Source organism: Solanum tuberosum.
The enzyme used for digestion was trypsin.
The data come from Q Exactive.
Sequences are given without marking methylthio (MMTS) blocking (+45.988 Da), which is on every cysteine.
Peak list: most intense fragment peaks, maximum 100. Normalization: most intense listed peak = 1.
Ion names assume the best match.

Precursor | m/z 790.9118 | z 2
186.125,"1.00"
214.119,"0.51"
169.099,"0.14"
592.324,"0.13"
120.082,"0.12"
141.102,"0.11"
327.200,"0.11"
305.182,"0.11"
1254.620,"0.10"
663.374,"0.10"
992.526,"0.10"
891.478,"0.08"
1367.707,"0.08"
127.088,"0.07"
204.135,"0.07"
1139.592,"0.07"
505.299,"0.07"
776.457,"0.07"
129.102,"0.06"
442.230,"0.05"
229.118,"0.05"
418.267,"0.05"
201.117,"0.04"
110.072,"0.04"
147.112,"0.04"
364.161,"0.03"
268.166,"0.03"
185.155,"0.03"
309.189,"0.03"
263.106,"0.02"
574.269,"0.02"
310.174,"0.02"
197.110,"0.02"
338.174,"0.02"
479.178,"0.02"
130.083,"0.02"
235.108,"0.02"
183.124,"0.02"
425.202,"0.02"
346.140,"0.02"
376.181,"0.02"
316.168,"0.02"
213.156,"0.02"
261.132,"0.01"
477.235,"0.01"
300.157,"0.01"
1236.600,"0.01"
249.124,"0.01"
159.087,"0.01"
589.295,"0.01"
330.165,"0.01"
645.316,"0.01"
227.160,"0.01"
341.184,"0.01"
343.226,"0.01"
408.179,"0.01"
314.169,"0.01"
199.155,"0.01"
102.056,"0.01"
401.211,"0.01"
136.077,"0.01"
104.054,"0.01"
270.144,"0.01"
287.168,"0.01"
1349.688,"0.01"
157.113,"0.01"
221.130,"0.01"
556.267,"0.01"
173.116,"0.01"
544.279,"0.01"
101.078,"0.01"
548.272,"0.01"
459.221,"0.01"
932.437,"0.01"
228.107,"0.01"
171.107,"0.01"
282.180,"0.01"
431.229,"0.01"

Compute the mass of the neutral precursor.
Take the m/z, subtract 1.00728, multiply what remains by 2, and you get 1579.809 Da.

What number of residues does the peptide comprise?
15 residues long.

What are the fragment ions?
| m/z | ion |
|---|---|
| 147.112 | y(1) |
| 204.135 | y(2) |
| 305.182 | y(3) |
| 418.267 | y(4) |
| 505.299 | y(5) |
| 592.324 | y(6) |
| 663.374 | y(7) |
| 776.457 | y(8) |
| 891.478 | y(9) |
| 992.526 | y(10) |
| 1139.592 | y(11) |
| 1254.620 | y(12) |
| 1367.707 | y(13) |
| 214.119 | b(2) |
| 327.200 | b(3) |
| 442.230 | b(4) |
| 589.295 | b(5) |
| 129.102 | y(1)-18 |
| 287.168 | y(3)-18 |
| 1236.600 | y(12)-18 |
| 1349.688 | y(13)-18 |
| 309.189 | b(3)-18 |
| 310.174 | b(3)-17 |
| 425.202 | b(4)-17 |
| 186.125 | a(2) |
| 221.130 | int FT-28 |
| 229.118 | int LD |
| 249.124 | int FT |
| 300.157 | int DLA |
| 330.165 | int TDL |
| 477.235 | int LDFT |
| 479.178 | int DFTD |
| 120.082 | imm(F) |

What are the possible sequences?
#1 NVLDFTDLASSLTGK [0.99]

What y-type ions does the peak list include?
y1, y2, y3, y4, y5, y6, y7, y8, y9, y10, y11, y12 and y13.

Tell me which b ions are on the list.
b2, b3, b4 and b5.

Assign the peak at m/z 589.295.
You are looking at b(5) at m/z 589.295, which corresponds to the first 5 residues (NVLDF), charge 1+.

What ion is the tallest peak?
The peak at m/z 186.125 is a(2): the first 2 residues (NV), charge 1+, minus CO.